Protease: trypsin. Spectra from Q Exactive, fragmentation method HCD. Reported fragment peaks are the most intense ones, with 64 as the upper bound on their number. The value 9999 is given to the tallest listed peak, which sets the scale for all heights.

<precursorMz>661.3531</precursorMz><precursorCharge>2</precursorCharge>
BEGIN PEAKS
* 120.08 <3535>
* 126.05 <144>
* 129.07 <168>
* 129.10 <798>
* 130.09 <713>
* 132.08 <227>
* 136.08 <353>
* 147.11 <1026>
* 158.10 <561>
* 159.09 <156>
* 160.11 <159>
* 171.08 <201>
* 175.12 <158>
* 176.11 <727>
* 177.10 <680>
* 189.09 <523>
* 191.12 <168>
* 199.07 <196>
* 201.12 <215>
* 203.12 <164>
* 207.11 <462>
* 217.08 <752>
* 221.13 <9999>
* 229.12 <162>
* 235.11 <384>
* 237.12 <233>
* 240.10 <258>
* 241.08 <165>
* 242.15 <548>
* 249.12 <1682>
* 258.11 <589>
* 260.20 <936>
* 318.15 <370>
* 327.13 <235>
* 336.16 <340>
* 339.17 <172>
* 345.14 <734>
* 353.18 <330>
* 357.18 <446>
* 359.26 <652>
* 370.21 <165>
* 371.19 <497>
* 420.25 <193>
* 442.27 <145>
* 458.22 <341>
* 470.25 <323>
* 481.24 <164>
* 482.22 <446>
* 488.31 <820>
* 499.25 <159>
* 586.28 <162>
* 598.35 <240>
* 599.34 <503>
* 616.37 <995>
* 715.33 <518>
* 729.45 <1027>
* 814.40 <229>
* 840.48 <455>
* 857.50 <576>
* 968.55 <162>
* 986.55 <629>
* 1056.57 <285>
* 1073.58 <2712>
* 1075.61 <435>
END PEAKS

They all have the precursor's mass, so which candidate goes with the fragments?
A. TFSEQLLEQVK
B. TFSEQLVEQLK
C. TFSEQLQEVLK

TFSEQLQEVLK, listed as C.

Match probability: 99%
Peak labels:
- Imm-F, 120.08
- y1-H2O+, 129.10
- y1-NH3+, 130.09
- y1+, 147.11
- int. SE-CO, 189.09
- int. SE-H2O, 199.07
- int. EV-CO, 201.12
- int. FS-CO, 207.11
- int. SE, 217.08
- a2+, 221.13
- int. EV, 229.12
- int. FS, 235.11
- int. EQ-H2O, 240.10
- int. QL, 242.15
- b2+, 249.12
- int. EQ, 258.11
- y2+, 260.20
- b3-H2O+, 318.15
- int. SEQ-H2O, 327.13
- b3+, 336.16
- int. QEV-H2O, 339.17
- int. SEQ, 345.14
- int. EQL-H2O, 353.18
- int. QEV, 357.18
- y3+, 359.26
- int. QLQ, 370.21
- int. EQL, 371.19
- y7-H2O++, 420.25
- int. SEQL, 458.22
- y4+, 488.31
- y5-NH3+, 599.34
- y5+, 616.37
- y6+, 729.45
- y7-NH3+, 840.48
- y7+, 857.50
- y8-H2O+, 968.55
- y8+, 986.55
- y9-NH3+, 1056.57
- y9+, 1073.58